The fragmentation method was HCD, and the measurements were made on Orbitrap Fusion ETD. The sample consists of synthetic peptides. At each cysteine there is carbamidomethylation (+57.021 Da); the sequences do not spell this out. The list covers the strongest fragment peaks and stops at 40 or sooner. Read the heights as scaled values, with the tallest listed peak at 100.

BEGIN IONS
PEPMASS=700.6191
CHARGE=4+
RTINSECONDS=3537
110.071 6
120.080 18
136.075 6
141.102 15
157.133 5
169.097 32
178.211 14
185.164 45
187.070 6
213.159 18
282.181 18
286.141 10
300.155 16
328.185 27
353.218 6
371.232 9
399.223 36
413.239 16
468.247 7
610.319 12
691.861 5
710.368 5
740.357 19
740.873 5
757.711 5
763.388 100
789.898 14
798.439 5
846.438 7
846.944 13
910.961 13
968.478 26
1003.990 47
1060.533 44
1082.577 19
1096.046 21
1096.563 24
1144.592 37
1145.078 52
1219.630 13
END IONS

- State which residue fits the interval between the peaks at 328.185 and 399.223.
  The match is alanine (A): gap 71.038, residue mass 71.037.

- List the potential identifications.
  LVDAIPALADELVMEHGNLMEHLLR [almost certain]

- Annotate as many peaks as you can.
  imm(H) 110.071
internal-PA-CO 141.102
internal-PA 169.097
a2 185.164
internal-DA 187.070
b2 213.159
internal-AIP 282.181
internal-VDA 286.141
internal-DAI 300.155
b3 328.185
internal-AIPA 353.218
a4 371.232
b4 399.223
internal-PALAD 468.247
y10²⁺ 610.319
y12²⁺ 740.357
y20³⁺ 763.388
y13²⁺ 789.898
y6 798.439
y14²⁺ 846.438
y14²⁺ iso1 846.944
y15²⁺ 910.961
y16²⁺ 968.478
y17²⁺ 1003.990
y18²⁺ 1060.533
y9 1082.577
y19²⁺ 1096.046
y19²⁺ iso1 1096.563
y20²⁺ 1144.592
y20²⁺ iso1 1145.078
y10 1219.630

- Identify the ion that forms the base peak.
  The signal at m/z 763.388 is annotated y20³⁺: the last 20 residues (PALADELVMEHGNLMEHLLR), charge 3+.

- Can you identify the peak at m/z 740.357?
  m/z 740.357 represents y12²⁺, namely the last 12 residues (MEHGNLMEHLLR), charge 2+.

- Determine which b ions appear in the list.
  b2, b3 and b4.